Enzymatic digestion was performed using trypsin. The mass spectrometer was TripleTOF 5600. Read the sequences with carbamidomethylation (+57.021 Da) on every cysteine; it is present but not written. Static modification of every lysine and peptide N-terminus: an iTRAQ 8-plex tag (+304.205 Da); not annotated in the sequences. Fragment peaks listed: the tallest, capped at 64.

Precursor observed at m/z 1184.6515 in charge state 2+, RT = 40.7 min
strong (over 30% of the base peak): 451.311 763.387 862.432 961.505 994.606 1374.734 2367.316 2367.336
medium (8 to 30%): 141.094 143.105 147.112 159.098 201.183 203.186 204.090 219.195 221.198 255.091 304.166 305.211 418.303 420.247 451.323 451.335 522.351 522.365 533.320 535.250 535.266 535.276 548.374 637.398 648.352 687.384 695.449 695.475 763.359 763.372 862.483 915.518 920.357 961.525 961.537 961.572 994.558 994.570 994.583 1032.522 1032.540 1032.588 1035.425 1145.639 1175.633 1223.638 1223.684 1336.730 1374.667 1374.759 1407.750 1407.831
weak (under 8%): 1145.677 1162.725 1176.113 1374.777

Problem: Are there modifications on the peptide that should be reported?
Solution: No, nothing to report.

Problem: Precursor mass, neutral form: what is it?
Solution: 2367.288 Da, the result of (m/z minus 1.00728) times 2.

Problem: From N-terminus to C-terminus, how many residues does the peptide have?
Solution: Length: 16 residues.

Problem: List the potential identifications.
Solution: DDIDVVAINDPFIDAK (confident)

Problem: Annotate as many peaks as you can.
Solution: 451.32 y1 +K; 522.35 y2 +A; 994.58 y6; 1223.64 y8 +ND; 1336.73 y9 +I; 1407.75 y10 +A; 420.25 b1 +D; 535.27 b2 +D; 648.35 b3 +I; 763.37 b4 +D; 862.43 b5 +V; 961.51 b6 +V; 1032.54 b7 +A; 1145.64 b8 +I; 1175.63 p-H2O++; 1176.11 p-NH3++; 305.21 whole tag

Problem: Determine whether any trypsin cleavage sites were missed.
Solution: None present.

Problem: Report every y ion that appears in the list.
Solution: y1, y2, y6, y8, y9 and y10.

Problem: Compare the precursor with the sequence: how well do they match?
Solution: A theoretical m/z of 1184.6464 puts the error at +4.3 ppm.

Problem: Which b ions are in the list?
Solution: b1, b2, b3, b4, b5, b6, b7 and b8.